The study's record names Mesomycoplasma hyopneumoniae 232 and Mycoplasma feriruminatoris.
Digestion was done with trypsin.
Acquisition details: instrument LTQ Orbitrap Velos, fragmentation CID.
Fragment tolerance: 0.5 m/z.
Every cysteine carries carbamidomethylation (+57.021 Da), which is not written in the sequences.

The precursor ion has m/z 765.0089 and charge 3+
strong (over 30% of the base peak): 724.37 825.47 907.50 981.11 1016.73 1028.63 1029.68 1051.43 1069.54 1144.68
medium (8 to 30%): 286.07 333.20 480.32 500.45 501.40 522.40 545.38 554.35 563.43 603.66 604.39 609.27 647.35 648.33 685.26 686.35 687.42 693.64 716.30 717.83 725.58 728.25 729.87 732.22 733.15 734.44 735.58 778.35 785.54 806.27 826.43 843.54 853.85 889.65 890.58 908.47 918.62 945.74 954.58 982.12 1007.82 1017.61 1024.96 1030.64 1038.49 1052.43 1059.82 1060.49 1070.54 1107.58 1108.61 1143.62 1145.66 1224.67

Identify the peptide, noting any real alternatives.
QAGFNFIEMSVDETDEFASR [almost certain, 99%]

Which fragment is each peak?
333.20,y3
480.32,y4
609.27,y5
724.37,y6
825.47,y7
954.58,y8
1069.54,y9
945.74,y16++
778.35,b7
1038.49,b9
563.43,b10++
1224.67,b11
785.54,b14++
981.11,b17++
1016.73,b18++
647.35,b6-H2O
648.33,b6-NH3
1107.58,b10-H2O
554.35,b10-H2O++
907.50,b8 or b16++
826.43,y7 iso1
1070.54,y9 iso1
1108.61,b10-H2O iso1